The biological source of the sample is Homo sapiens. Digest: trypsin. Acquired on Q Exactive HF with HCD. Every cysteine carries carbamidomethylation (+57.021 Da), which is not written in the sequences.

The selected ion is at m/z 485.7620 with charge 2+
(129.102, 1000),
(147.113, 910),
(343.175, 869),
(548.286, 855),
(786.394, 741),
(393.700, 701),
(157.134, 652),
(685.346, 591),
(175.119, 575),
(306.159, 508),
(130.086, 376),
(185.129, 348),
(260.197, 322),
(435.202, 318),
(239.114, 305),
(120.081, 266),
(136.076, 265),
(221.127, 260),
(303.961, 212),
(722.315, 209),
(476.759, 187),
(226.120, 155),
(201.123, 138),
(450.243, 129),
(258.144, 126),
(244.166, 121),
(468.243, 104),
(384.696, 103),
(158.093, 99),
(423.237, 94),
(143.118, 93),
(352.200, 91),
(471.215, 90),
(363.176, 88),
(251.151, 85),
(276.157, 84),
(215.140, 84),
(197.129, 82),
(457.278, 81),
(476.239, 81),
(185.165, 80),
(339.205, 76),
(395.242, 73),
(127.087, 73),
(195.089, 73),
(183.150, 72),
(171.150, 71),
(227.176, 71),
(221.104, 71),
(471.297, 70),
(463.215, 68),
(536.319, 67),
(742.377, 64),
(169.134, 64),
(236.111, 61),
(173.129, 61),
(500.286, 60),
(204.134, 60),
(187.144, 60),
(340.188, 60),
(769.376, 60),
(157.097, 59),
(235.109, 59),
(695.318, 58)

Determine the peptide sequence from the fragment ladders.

The precursor at m/z 485.7620 with charge 2+ has a neutral mass of 969.509 Da.

y ions, from the C-terminus, starting at water plus a proton (19.018):
y1 175.119: +156.101 = R
y2 306.159: +131.040 = M
y3 435.202: +129.043 = E
y4 548.286: +113.084 = L/I
y5 685.346: +137.060 = H
y6 786.394: +101.048 = T
What is left from the last y ion to MH+: 184.12 = possibly A + L/I

Start at 1.007 (a proton) and follow the b series from the N-terminus:
b2 185.129: +184.122 = possibly A + L/I
b4 423.237: +238.108 = possibly H + T
b5 536.319: +113.082 = L/I
The whole peptide (MH+ - H2O) lies 416.19 above the last b ion, matching an unread stretch

Together the steps give <gap 184.122>THLEMR, with each open stretch written as its mass. Leu and Ile weigh the same, so both are written L.

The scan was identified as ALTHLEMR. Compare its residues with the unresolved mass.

184.122: AL, 184.121 by calculation
The peptide's calculated mass is 969.507 Da.

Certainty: very high, 99%
Identified fragments:
175.119	y1
306.159	y2
435.202	y3
548.286	y4
685.346	y5
343.175	y5^2
786.394	y6
393.700	y6^2
450.243	y7^2
185.129	b2
423.237	b4
536.319	b5
158.093	y1-NH3
384.696	y6-H2O^2
157.134	a2
395.242	a4
476.759	prec-H2O^2
187.144	internal LT-CO
197.129	internal LT-H2O
215.140	internal LT
221.104	internal TH-H2O
239.114	internal TH
251.151	internal HL
352.200	internal LTH